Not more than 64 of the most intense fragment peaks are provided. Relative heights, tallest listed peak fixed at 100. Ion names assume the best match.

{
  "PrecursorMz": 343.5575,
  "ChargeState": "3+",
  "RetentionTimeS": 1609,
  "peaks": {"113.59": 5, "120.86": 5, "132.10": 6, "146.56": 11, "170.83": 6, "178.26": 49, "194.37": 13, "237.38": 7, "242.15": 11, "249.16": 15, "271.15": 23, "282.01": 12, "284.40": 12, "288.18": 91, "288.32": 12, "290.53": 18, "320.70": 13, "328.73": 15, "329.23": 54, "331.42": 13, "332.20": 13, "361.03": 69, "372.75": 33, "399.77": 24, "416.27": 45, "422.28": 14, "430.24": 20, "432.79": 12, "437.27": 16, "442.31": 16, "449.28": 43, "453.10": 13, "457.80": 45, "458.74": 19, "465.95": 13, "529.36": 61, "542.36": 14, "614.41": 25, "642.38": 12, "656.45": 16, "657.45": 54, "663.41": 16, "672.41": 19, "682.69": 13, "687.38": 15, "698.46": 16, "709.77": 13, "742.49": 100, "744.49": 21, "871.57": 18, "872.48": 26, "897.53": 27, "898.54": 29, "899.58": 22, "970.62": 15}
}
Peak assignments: z7 at 742.49, c2 at 288.18, c4 at 529.36, c5^2 at 329.23, c5 at 657.45, c8^2 at 457.80, c3 at 416.27, b8^2 at 449.28, c6^2 at 372.75, z6 at 614.41, b2 at 271.15, c6 at 744.49, c5-H at 656.45, c7^2 at 422.28, y1 at 132.10
Ranked matches:
* NRKIKSVAL (almost certain)
Modified residues: none | Monoisotopic mass: 1027.6502 Da | Error: +0.4 ppm | Matched intensity: 48% | Source protein: Choline transporter-like protein 1 (SLC44A1, Q8WWI5) | Organism: Homo sapiens | Stretches of unproven order: N1-R2

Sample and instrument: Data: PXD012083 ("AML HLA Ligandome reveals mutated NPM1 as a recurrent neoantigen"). organism=Homo sapiens. Sample conditions: clinical group: acute myeloid leukemia; extract: HLA-bound peptides (immunoprecipitation). Protease digestion: not performed. The fragments were produced by EThcD.